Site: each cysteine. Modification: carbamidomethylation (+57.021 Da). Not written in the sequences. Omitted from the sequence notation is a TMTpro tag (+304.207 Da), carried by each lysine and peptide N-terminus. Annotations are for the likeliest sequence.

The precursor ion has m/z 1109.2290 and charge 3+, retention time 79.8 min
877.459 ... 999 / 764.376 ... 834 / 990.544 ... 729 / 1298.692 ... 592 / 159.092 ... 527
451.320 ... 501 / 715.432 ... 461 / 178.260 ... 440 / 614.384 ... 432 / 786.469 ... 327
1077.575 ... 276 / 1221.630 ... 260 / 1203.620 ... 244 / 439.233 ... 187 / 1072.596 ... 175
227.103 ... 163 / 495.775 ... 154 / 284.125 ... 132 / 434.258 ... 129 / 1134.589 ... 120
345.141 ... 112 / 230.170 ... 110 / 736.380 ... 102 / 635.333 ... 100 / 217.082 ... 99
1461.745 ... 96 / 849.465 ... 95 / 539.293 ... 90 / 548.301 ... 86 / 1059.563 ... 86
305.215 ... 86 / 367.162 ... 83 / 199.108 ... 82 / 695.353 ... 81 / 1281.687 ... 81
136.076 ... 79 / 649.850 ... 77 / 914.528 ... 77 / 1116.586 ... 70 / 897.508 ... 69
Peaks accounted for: y1 +K 451.320, y2 +Y 614.384, y3 +T 715.432, y4 +A 786.469, y5 +Q 914.528, y7 +GT 1072.596, y9 +PE 1298.692, y9²⁺ 649.850, y10 +Y 1461.745, b1 +E 434.258, b2 +N 548.301, b3 +S 635.333, b4 +E 764.376, b5 +I 877.459, b6 +L 990.544, b7 +S 1077.575, b8 +G 1134.589, b9 +S 1221.630, y5-NH3 897.508, b7-H2O 1059.563, b8-H2O 1116.586, b9-H2O 1203.620, a4 736.380, a5 849.465, int PE-CO 199.108, int SE 217.082, int PE 227.103, int PEG 284.125, int SEQ 345.141, Imm-Y 136.076, Imm-W 159.092, whole tag 305.215
Suggested sequence: ENSEILSGSWSEQLYPEGTQATYK
P(correct): 0.99
Modifications: only the fixed ones
Precursor mass error: +0.1 ppm
Intensity explained: 87%
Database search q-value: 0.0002
Stretches of unproven order: W10-L14, P16-E17, G18-T19

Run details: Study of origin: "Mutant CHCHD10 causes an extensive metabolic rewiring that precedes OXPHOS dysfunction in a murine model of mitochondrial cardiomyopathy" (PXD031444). The sample was sourced from Mus musculus. Conditions of this sample: material: heart. Proteins were cut into peptides with trypsin. MS/MS on Orbitrap Fusion Lumos, fragmentation by HCD.